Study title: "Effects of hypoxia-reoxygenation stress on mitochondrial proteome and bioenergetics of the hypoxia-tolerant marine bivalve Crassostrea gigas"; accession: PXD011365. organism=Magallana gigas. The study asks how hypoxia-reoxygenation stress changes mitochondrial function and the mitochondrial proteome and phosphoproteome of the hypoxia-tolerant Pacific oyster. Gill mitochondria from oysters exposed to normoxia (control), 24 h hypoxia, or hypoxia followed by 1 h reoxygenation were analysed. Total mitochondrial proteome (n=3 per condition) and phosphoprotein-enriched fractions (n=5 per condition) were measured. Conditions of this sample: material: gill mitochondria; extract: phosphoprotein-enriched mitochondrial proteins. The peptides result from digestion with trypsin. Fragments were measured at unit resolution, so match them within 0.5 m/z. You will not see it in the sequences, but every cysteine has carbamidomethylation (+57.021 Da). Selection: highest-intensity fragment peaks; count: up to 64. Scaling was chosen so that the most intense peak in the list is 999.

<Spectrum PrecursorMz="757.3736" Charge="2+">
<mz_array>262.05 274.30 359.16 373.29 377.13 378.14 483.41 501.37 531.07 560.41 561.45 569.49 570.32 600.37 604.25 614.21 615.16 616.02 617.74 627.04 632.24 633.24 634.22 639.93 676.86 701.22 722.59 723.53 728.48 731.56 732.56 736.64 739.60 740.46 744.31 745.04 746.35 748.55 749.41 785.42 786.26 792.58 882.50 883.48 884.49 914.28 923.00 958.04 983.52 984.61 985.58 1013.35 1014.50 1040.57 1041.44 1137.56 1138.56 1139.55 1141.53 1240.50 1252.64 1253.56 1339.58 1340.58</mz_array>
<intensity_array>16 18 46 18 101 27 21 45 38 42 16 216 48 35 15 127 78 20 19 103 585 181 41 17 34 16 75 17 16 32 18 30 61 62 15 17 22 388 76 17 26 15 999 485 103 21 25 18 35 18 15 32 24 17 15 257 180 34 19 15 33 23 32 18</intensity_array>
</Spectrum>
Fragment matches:
| m/z | ion |
|---|---|
| 359.16 | b3-H2O |
| 377.13 | b3 |
| 378.14 | b3 iso1 |
| 501.37 | y4 |
| 531.07 | b5 |
| 560.41 | y12-H2O++ |
| 569.49 | y12++ |
| 600.37 | y5 |
| 614.21 | b6-H2O |
| 627.04 | y13++ |
| 632.24 | b6 |
| 633.24 | b6 iso1 |
| 748.55 | precursor-H2O++ |
| 786.26 | b8 |
| 882.50 | y9 |
| 883.48 | y9 iso1 |
| 914.28 | b10 |
| 983.52 | y10 |
| 984.61 | y10 iso1 |
| 1013.35 | b11 |
| 1014.50 | b11 iso1 |
| 1137.56 | y12 |
| 1138.56 | y12 iso1 |
| 1252.64 | y13 |
| 1253.56 | y13 iso1 |
| 1339.58 | b14 |
| 1340.58 | b14 iso1 |
Leading candidate: CTDPGTPGGAVQVVR (99%)
PTMs: only the fixed ones; Precursor error: -1.9 ppm; Bonds covered: 8 of 14; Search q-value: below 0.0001; Protein match: CUB and sushi domain-containing protein 1 (CGI_10011253, K1REE8); Protein positions: 694-708; Precursor neutral mass: 1512.733 Da